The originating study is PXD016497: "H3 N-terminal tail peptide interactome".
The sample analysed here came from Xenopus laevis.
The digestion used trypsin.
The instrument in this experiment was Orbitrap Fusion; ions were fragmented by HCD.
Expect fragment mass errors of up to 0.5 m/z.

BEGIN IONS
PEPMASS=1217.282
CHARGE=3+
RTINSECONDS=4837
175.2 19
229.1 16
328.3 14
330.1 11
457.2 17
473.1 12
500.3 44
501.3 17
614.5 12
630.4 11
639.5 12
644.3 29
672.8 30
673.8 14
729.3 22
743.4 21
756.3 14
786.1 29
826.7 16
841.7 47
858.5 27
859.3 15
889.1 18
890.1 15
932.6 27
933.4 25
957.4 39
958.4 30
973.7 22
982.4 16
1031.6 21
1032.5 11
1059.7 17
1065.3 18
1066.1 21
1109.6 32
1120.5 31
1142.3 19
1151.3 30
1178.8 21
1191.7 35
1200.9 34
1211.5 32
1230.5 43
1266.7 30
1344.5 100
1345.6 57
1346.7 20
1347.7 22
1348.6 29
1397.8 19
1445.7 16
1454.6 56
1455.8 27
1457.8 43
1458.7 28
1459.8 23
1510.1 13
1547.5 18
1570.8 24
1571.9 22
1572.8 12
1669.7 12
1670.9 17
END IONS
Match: VEVETGKDVYAGTMNSISVVLIGSGGESQKNPLDR 99%
Modifications: none | Formula: C155H257N43O56S | Calculated monoisotopic mass: 3648.8305 Da | Matched intensity: 61% | Precursor neutral mass: 3648.824 Da
Assignments: y1 = 175.2 | b2 = 229.1 | b3 = 328.3 | b4 = 457.2 | y4 = 500.3 | y4 iso1 = 501.3 | y5 = 614.5 | y12(2+) = 644.3 | y13(2+) = 672.8 | b7 = 743.4 | y15(2+) = 786.1 | b16(2+) = 841.7 | b8 = 858.5 | b8 iso1 = 859.3 | b17-H2O(2+) = 889.1 | b18-H2O(2+) = 932.6 | y8 or b9 = 957.4 | b20-H2O(2+) or y30(3+) = 1031.6 | y31(3+) = 1065.3 | b10 = 1120.5 | y22(2+) = 1151.3 | b11 = 1191.7 | p-H2O(3+) = 1211.5 | y24(2+) or b12-H2O = 1230.5 | y13 = 1344.5 | y13 iso1 = 1345.6 | b29(2+) or y28(2+) = 1454.6 | y14 = 1457.8 | y14 iso1 = 1458.7 | y15 = 1570.8 | y15 iso1 = 1571.9 | y16 = 1669.7